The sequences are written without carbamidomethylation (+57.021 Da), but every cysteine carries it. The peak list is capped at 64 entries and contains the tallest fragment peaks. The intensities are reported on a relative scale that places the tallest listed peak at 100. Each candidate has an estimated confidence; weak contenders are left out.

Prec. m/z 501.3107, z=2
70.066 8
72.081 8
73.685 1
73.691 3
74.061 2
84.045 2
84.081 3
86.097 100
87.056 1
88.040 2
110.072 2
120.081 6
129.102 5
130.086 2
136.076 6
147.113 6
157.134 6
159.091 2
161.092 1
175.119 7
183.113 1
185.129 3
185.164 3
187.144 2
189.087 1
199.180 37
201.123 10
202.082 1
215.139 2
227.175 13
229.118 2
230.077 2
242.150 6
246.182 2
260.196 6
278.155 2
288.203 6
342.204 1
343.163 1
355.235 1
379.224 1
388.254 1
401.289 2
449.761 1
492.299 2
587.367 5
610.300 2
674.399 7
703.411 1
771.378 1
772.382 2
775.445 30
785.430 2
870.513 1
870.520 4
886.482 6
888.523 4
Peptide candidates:
1. ILTSWLLR 99%
Modifications: none
Chemical formula: C48H80N12O11
Precursor mass error: -0.1 ppm
Bond coverage: 7 of 7
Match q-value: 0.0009
Precursor neutral mass: 1000.607 Da
Order not fixed by the main ion series: none
Interpreted peaks: 74.061 (immonium T), 86.097 (immonium L/I), 159.091 (immonium W), 161.092 (internal-TS-CO), 175.119 (y1), 187.144 (internal-LT-CO), 189.087 (internal-TS), 199.180 (a2), 215.139 (internal-LT), 227.175 (b2), 288.203 (y2), 379.224 (y6-H2O^2), 401.289 (y3), 587.367 (y4), 674.399 (y5), 775.445 (y6), 870.520 (y7-H2O), 888.523 (y7)

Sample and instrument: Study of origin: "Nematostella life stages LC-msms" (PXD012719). The material is from Nematostella vectensis. Protein cleavage by trypsin. The mass spectrometer used for acquisition was Q Exactive. Multiply charged fragments may be listed at their singly charged m/z, since the data were charge-deconvoluted.